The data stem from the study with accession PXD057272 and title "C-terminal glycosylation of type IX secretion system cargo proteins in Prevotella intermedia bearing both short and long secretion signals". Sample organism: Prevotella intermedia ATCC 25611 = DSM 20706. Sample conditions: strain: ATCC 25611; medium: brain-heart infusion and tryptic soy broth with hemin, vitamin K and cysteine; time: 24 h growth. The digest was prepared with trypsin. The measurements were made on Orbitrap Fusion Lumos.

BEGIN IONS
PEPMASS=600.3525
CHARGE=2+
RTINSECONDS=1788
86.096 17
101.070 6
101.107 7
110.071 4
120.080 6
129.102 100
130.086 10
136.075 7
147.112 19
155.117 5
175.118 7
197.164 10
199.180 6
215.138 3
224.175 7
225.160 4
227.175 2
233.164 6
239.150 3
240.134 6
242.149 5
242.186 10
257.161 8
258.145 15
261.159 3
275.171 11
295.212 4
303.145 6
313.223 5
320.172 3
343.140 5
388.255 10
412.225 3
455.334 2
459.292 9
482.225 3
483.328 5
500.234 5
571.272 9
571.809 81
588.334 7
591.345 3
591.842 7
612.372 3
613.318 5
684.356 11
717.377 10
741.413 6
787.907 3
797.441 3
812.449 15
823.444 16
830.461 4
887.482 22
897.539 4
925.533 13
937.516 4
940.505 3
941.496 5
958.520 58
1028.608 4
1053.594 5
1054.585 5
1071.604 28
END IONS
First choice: KLAGLEEALQK
Confidence: firm, 99%
Modifications: none
Precursor mass error: -1.4 ppm
Matched intensity: 68%
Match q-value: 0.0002
Neutral mass: 1198.690 Da
Peptide ends: one end was not made by the enzyme
Peak annotations: y1 147.112 | y2 275.171 | y3 388.255 | y4 459.292 | y5 588.334 | y6 717.377 | y7 830.461 | y8 887.482 | y9 958.520 | y10 1071.604 | b2 242.186 | b3 313.223 | b5 483.328 | b6 612.372 | b7 741.413 | b8 812.449 | b9 925.533 | b10 1053.594 | y1-H2O 129.102 | y1-NH3 130.086 | y2-H2O 257.161 | y2-NH3 258.145 | y9-H2O 940.505 | y9-NH3 941.496 | y10-NH3 1054.585 | b2-H2O 224.175 | b2-NH3 225.160 | b3-H2O 295.212 | b5-H2O++ 233.164 | a1 101.107 | a5 455.334 | a9 897.539 | precursor-H2O++ 591.345 | precursor-NH3++ 591.842 | int. LQ 242.149 | Imm-L/I 86.096 | Imm-Q 101.070